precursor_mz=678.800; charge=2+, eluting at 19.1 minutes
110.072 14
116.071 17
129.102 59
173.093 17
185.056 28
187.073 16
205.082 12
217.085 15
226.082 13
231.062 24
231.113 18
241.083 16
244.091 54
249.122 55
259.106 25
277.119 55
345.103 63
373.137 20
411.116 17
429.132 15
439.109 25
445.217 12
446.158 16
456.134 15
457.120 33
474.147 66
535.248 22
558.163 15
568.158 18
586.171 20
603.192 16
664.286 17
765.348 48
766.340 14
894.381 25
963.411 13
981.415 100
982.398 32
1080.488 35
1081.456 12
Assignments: 535.248 (y5); 664.286 (y6); 894.381 (y8); 981.415 (y9); 1080.488 (y10); 277.119 (b2); 217.085 (y2-H2O); 963.411 (y9-H2O); 259.106 (b2-H2O); 249.122 (a2)
Peptide call: EFVSETESRGSE
Confidence: 0.98
Elemental formula: C55H85N15O25
Monoisotopic mass: 1355.5841 Da
From protein: Fibrinogen alpha chain (FGA, P02671)
Taxon: Homo sapiens
Measured neutral mass: 1355.585 Da
Residues whose order the peaks leave open: E1-F2, E5-T6, S8-E12

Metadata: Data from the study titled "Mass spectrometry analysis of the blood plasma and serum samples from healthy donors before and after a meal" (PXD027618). The biological source of the sample is Homo sapiens. Recorded for this sample: material: blood serum; clinical group: healthy; extract: endogenous peptides (below 10 kDa ultrafiltrate, C18 desalted). Digestion: none; peptides measured without protease treatment. Measurements were performed with Q Exactive HF as the instrument.